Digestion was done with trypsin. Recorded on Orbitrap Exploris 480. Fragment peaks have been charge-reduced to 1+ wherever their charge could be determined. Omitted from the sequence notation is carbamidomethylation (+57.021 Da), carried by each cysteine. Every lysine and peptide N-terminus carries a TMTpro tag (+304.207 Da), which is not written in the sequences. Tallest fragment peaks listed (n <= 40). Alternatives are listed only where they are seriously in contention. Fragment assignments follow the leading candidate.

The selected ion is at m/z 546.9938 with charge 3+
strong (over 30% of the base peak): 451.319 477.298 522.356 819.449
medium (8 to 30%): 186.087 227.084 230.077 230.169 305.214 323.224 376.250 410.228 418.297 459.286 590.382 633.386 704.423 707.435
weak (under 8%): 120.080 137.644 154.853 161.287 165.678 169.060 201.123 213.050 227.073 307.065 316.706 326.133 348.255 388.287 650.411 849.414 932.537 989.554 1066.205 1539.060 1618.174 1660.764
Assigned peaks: 186.087 -> internal GQ; 230.077 -> internal ND; 305.214 -> tag ion; 348.255 -> a1; 376.250 -> b1; 451.319 -> y1; 459.286 -> b2-18; 477.298 -> b2; 522.356 -> y2; 590.382 -> b3; 633.386 -> y3-17; 650.411 -> y3; 704.423 -> b4; 707.435 -> y4; 819.449 -> b5; 932.537 -> b6; 989.554 -> b7
Interpretation: ATLNDLGQAK (near certain)
PTMs: only the fixed ones
Formula: C59[13C]14H125N15[15N]4O22
Calculated monoisotopic mass: 1637.9598 Da
Intensity explained: 74%
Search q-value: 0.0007
Observed mass: 1637.960 Da
Order taken from the database: none